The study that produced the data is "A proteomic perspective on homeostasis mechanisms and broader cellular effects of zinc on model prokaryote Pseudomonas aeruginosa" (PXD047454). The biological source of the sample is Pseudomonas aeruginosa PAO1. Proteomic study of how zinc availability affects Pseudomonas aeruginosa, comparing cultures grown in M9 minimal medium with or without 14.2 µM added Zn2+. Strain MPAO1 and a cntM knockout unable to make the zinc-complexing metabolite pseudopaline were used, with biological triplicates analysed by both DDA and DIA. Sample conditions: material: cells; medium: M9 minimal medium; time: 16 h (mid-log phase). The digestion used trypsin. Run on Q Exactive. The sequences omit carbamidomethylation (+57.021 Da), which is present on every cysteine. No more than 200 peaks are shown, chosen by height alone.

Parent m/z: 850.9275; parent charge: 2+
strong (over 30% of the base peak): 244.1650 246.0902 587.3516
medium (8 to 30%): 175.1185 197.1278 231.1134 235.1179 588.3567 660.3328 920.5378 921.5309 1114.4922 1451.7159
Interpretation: GGMVAYSDPHVPVFPK (prob. 0.90)
Modifications: none | Molecular formula: C79H117N19O21S | Matched intensity: 84% | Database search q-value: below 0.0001 | Organism: Pseudomonas aeruginosa | Stretches of unproven order: G1-M3, V4-D8, P9-V11, P12-F14, P15-K16
Fragment ions: 244.1650 = y2, 587.3516 = y5, 920.5378 = y8, 246.0902 = b3, 1114.4922 = b11, 197.1278 = int. VP, 231.1134 = int. MV, 235.1179 = int. PH, 588.3567 = y5+i